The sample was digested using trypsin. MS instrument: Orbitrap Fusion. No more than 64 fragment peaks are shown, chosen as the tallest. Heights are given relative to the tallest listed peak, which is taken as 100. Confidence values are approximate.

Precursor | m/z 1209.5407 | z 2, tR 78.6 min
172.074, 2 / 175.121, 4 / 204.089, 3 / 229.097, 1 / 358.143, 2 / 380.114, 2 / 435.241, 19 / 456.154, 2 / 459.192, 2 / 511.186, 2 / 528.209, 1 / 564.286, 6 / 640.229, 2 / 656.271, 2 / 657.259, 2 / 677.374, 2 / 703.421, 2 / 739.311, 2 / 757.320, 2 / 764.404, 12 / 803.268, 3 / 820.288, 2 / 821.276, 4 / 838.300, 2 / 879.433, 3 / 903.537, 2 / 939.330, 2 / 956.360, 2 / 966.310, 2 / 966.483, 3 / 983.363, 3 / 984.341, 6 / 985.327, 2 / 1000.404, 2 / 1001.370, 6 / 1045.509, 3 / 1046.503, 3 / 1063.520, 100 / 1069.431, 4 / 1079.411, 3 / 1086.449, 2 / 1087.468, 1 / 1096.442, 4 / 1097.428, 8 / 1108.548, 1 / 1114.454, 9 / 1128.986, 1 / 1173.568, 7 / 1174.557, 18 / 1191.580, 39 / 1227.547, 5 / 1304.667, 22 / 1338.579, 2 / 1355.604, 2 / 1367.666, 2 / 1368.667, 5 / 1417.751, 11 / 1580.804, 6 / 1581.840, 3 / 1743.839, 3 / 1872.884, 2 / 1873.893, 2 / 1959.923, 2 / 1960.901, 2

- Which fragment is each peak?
  172.074	b2
175.121	y1
229.097	b3
358.143	b4
435.241	y3
459.192	b5
528.209	b6-H2O
564.286	y4
657.259	b7-H2O
677.374	y5
764.404	y6
820.288	b8-H2O
821.276	b8-NH3
838.300	b8
879.433	y7
983.363	b9-H2O
984.341	b9-NH3
1001.370	b9
1045.509	y9-H2O
1046.503	y9-NH3
1063.520	y9
1086.449	a10
1096.442	b10-H2O
1097.428	b10-NH3
1114.454	b10
1173.568	y10-H2O
1174.557	y10-NH3
1191.580	y10
1227.547	b11
1304.667	y11
1338.579	b12-NH3
1355.604	b12
1417.751	y12
1580.804	y13
1743.839	y14
1872.884	y15
1873.893	y15 M+1
1959.923	y16

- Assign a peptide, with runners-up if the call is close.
  NGGETSEM(+31.99)YLIQPSDSIEPYR, probability 90%

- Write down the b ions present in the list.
  b2, b3, b4, b5, b8, b9, b10, b11 and b12.

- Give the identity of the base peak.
  Assignment for m/z 1063.520: y9, i.e. the last 9 residues (PSDSIEPYR), charge 1+.

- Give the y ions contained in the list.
  y1, y3, y4, y5, y6, y7, y9, y10, y11, y12, y13, y14, y15 and y16.